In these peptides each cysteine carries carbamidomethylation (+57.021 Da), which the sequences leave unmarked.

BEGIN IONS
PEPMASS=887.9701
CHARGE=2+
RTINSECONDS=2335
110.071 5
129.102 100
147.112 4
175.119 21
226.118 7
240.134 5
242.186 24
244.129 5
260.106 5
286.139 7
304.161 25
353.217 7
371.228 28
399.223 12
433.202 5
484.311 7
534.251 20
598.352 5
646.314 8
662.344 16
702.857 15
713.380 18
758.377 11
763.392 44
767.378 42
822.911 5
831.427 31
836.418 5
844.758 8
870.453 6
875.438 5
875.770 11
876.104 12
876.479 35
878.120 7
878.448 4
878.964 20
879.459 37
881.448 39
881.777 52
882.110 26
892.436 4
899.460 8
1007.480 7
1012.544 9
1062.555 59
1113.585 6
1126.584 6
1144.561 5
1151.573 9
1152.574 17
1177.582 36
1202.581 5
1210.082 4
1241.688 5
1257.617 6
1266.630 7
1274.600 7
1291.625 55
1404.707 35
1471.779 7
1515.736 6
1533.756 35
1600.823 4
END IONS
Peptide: LKELNDWLTKTEER
Reliability: very high, 99%
Modified residues: none; Chemical formula: C78H127N21O26; Calculated mass: 1773.9261 Da; Mass error: -0.3 ppm; Matched intensity: 67%; Backbone bonds with an ion: 13 of 13; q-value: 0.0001; Protein match: Dystrophin (DMD, P11532); Order taken from the database: none
Marked peaks: 1062.56 = y_8, 1291.63 = y_10, 763.39 = y_6, 767.38 = y_12++, 881.45 = b_7-H2O, 879.46 = precursor-NH3++, 1177.58 = y_9, 1404.71 = y_11, 1533.76 = y_12, 876.48 = y_7, 831.43 = y_13++, 371.23 = b_3, 304.16 = y_2, 242.19 = b_2, 175.12 = y_1, 534.25 = y_4, 878.96 = precursor-H2O++, 713.38 = b_6, 662.34 = y_5, 702.86 = y_11++, 758.38 = y_12-H2O++, 1012.54 = b_8, 646.31 = y_10++, 899.46 = b_7, 1471.78 = b_12, 1274.60 = y_10-NH3, 484.31 = b_4, 353.22 = b_3-H2O, 1515.74 = y_12-H2O, 1113.59 = b_9, 1241.69 = b_10, 598.35 = b_5, 822.91 = y_13-NH3++, 433.20 = y_3, 1600.82 = b_13

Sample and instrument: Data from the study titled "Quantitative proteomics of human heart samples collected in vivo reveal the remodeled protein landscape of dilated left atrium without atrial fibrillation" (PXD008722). Origin (species): Homo sapiens. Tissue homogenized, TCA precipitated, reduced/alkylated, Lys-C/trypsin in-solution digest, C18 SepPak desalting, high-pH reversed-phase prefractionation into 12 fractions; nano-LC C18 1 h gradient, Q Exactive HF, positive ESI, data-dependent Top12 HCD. Sample details: material: right atrium biopsy; clinical group: mitral valve regurgitation; fraction: 3. Enzymatic digestion was performed using trypsin. Fragmentation mode: HCD.